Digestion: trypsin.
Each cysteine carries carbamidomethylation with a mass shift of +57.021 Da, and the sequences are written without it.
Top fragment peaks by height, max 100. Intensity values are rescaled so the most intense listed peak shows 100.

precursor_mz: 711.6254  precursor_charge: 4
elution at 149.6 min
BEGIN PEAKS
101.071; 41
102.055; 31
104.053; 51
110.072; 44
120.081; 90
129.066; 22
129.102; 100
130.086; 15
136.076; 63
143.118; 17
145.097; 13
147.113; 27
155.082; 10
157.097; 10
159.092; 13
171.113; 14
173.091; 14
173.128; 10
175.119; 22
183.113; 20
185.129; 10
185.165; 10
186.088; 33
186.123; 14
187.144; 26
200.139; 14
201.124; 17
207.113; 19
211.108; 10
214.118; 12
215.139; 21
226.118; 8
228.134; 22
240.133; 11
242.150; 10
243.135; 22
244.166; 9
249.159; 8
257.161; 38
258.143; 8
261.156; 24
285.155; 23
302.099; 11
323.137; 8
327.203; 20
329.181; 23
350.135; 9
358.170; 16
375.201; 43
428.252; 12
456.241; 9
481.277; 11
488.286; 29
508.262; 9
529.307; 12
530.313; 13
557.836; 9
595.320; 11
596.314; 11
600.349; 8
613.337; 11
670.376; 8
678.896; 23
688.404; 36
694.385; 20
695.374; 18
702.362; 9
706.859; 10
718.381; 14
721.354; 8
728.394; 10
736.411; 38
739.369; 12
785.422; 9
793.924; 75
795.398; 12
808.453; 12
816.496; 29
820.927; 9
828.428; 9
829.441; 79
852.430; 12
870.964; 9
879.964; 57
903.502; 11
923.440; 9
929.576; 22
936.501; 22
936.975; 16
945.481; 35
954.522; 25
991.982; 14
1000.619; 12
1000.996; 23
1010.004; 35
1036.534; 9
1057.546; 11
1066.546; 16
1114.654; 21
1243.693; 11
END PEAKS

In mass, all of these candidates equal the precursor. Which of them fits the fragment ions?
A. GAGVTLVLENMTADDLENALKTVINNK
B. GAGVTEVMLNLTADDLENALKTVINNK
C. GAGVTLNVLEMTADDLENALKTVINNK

Pick C, GAGVTLNVLEMTADDLENALKTVINNK. Number of matched b and y ions: 21 for A, 20 for B and 24 for C.

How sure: 99%
Matched peaks: {"101.071": "a2", "102.055": "imm(E)", "104.053": "imm(M)", "129.066": "b2", "129.102": "y1-H2O", "130.086": "y1-NH3", "145.097": "internal-TA-CO", "147.113": "y1", "155.082": "internal-TA-H2O", "157.097": "internal-GV", "173.091": "internal-TA", "173.128": "internal-VT-CO", "183.113": "internal-VT-H2O", "185.129": "internal-AL", "186.088": "b3", "186.123": "internal-NV-CO", "187.144": "internal-TL-CO", "200.139": "internal-LN-CO", "201.124": "internal-VT", "214.118": "internal-NV", "215.139": "internal-TL", "228.134": "internal-LN", "240.133": "internal-GVT-H2O", "243.135": "internal-LE", "257.161": "a4", "258.143": "internal-GVT", "261.156": "y2", "285.155": "b4", "302.099": "internal-ADD", "327.203": "internal-LNV", "329.181": "internal-TLN", "358.170": "y3-NH3", "375.201": "y3", "428.252": "internal-VTLN", "481.277": "b6-H2O", "488.286": "y4", "557.836": "y10++", "595.320": "b7-H2O", "596.314": "b7-NH3", "613.337": "b7", "670.376": "y6-H2O", "678.896": "y12++", "688.404": "y6", "694.385": "b8-H2O", "695.374": "b8-NH3", "736.411": "y13++", "785.422": "y14-NH3++", "793.924": "y14++", "808.453": "b9-NH3", "816.496": "y7", "820.927": "y15-NH3++", "829.441": "y15++", "870.964": "y16-H2O++", "879.964": "y16++", "929.576": "y8", "936.501": "b10-H2O", "936.975": "y17-NH3++", "945.481": "y17++", "954.522": "b10", "1000.619": "y9", "1000.996": "y18-H2O++", "1010.004": "y18++", "1057.546": "y19-H2O++", "1066.546": "y19++", "1114.654": "y10", "1243.693": "y11"}